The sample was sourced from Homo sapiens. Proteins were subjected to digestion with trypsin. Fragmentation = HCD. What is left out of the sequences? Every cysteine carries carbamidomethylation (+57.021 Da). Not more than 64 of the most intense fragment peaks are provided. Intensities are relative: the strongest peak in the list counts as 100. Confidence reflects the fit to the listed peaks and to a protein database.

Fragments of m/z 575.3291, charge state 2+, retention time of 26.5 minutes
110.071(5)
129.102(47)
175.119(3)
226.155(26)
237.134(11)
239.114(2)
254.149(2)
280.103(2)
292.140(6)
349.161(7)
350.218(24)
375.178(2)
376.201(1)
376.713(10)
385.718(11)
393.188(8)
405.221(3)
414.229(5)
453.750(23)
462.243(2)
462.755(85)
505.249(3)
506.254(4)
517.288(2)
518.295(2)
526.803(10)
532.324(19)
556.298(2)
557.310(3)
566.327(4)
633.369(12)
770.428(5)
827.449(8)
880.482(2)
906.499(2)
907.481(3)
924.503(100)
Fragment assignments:
m/z 175.119: y1
m/z 532.324: y4
m/z 633.369: y5
m/z 770.428: y6
m/z 385.718: y6++
m/z 827.449: y7
m/z 414.229: y7++
m/z 924.503: y8
m/z 462.755: y8++
m/z 526.803: y9++
m/z 226.155: b2
m/z 517.288: b5
m/z 376.713: y6-H2O++
m/z 405.221: y7-H2O++
m/z 906.499: y8-H2O
m/z 907.481: y8-NH3
m/z 453.750: y8-H2O++
m/z 566.327: p-H2O++
m/z 239.114: internal HT
m/z 292.140: internal PGH
m/z 393.188: internal PGHT
m/z 110.071: immonium H
Possible sequences: {"PKPGHTPIFR": "99%"}
Modified residues: none
Calculated mass: 1148.6455 Da
Precursor mass error: -1.6 ppm
Intensity explained: 75%
Bonds covered: 7 of 9
Source protein: Nuclear factor of activated T-cells, cytoplasmic 3 (NFATC3, Q12968)
Position in protein: 404-413
Organism: Homo sapiens